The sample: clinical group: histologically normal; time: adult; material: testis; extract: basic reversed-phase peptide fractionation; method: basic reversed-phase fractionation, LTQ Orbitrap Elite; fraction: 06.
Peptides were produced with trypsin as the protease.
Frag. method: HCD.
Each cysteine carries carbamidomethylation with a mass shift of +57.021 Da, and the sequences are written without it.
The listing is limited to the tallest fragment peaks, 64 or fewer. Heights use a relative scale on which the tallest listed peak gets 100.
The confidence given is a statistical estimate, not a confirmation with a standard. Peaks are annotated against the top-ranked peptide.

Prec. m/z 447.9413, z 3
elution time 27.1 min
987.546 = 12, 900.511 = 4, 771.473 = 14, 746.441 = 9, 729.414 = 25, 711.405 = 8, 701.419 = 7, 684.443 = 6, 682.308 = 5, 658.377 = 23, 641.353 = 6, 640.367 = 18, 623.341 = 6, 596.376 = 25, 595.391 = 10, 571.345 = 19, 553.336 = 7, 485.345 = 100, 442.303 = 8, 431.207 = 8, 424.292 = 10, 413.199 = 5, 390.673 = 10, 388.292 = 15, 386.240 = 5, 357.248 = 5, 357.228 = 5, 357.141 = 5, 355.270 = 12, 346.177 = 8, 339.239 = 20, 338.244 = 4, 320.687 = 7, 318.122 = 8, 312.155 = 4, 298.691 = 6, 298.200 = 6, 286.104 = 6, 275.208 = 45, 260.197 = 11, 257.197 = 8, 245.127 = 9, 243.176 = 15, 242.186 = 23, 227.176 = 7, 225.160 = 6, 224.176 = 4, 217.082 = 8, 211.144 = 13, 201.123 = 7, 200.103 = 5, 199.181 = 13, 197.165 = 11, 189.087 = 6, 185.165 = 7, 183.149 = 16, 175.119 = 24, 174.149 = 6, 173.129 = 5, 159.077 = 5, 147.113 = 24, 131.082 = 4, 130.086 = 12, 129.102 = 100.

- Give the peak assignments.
  147.113 [y1], 275.208 [y2], 388.292 [y3], 485.345 [y4], 243.176 [y4 2+], 684.443 [y6], 771.473 [y7], 386.240 [y7 2+], 900.511 [y8], 987.546 [y9], 242.186 [b2], 355.270 [b3], 442.303 [b4], 571.345 [b5], 658.377 [b6], 729.414 [b7], 129.102 [y1-H2O], 130.086 [y1-NH3], 257.197 [y2-H2O], 596.376 [y5-NH3], 298.691 [y5-NH3 2+], 224.176 [b2-H2O], 225.160 [b2-NH3], 338.244 [b3-NH3], 424.292 [b4-H2O], 553.336 [b5-H2O], 640.367 [b6-H2O], 641.353 [b6-NH3], 320.687 [b6-H2O 2+], 711.405 [b7-H2O], 701.419 [a7], 131.082 [internal SA-CO], 159.077 [internal SA], 173.129 [internal LS-CO], 183.149 [internal PL-CO], 189.087 [internal SE-CO], 199.181 [internal LL-CO], 200.103 [internal AQ], 201.123 [internal LS], 211.144 [internal PL], 217.082 [internal SE], 227.176 [internal LL], 339.239 [internal PLK]

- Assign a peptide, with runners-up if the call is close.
  1. KLLSESAQPLKK, near certain, 99%

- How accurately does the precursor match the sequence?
  Theory gives m/z 447.9415; the error is then -0.5 ppm.